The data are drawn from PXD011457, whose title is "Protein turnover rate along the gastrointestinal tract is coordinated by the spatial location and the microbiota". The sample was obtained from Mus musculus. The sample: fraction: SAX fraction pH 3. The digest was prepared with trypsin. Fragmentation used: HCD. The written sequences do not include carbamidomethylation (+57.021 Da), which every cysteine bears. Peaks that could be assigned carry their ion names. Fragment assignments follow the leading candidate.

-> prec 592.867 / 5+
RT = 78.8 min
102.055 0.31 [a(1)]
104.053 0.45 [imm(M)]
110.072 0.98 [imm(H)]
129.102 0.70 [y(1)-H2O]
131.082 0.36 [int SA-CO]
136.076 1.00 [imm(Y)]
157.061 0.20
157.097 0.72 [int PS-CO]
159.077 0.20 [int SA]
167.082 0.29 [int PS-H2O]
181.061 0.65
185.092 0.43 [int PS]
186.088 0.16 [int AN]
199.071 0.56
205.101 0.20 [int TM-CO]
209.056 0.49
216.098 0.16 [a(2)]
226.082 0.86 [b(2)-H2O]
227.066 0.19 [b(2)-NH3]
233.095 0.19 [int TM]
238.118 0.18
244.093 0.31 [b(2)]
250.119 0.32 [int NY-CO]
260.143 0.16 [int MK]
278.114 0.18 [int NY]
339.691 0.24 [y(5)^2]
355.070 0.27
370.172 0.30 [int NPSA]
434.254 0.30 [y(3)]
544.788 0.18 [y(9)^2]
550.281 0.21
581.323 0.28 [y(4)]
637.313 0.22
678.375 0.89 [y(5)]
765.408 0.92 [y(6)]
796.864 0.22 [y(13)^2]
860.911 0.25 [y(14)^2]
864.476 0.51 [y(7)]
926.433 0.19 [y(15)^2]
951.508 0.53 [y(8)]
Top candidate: ENPSANYTTMMKEEMDHSVSPFMRK - 90%
Formula: C124H194N34O42S4; Theoretical neutral mass: 2959.2973 Da; Share of listed intensity explained: 82%; Protein's organism: Mus musculus; Precursor neutral mass: 2959.299 Da; Order taken from the database: E1-N2, P3-M10, E13-D16, M23-K25